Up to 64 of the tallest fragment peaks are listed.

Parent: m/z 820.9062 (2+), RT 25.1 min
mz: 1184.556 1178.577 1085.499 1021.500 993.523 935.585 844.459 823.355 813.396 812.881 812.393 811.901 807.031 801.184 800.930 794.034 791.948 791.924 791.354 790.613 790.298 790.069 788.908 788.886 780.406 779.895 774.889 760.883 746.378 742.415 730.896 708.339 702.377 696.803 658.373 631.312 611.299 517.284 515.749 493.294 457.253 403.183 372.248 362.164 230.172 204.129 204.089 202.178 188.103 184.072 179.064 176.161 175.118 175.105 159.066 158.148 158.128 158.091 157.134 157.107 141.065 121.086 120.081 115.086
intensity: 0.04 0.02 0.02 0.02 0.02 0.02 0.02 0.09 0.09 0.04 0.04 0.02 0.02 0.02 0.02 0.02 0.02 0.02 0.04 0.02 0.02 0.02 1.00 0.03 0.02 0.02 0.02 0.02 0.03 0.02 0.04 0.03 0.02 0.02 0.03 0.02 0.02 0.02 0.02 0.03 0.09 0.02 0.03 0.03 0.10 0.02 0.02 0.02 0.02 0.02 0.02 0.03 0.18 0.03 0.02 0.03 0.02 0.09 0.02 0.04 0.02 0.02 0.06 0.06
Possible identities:
#1 [+229.1629]-SM[+15.9949]FC[+57.0215]QSVVPGGAR (0.90)
Modified residues: a TMT 6/10/11-plex tag on the N-terminus, oxidation on M2 and carbamidomethylation on C4; Molecular formula: C66[13C]4H114N19[15N]O21S2; Precursor mass error: -2.1 ppm; Share of listed intensity explained: 54%; Cleavages seen: 5 of 12; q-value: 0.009; From protein: Golgi apparatus protein 1 (HaLaN_05313, A0A699YL69)
What each peak is: 175.118 y_1, 457.253 y_5, 742.415 y_8, 515.749 y_10^2+, 611.299 b_3, 1085.499 b_7, 1184.556 b_8, 157.107 y_1-H2O, 158.091 y_1-NH3, 788.908 prec-CH4SO^2+, 811.901 prec-H2O^2+, 812.393 prec-NH3^2+, 120.081 imm F

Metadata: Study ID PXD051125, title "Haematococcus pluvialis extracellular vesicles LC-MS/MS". The study profiles the proteins of extracellular vesicles isolated from the culture medium of the microalga Haematococcus pluvialis at three growth stages (green vegetative motile, green nonmotile, red nonmotile cyst), grown under high light and sodium acetate stress. Two biological replicates per stage were TMT-labelled, pooled, and fractionated by HPLC before LC-MS/MS. Conditions of this sample: organism: Haematococcus pluvialis; material: extracellular vesicles from culture medium; treatment: high light (350 µmol/m2/s) and sodium acetate (45 mM) stress; extract: exosome protein extraction kit, tryptic peptides; method: TMT labelling, HPLC fractionation, LC-MS/MS. Peptides were produced with trypsin as the protease.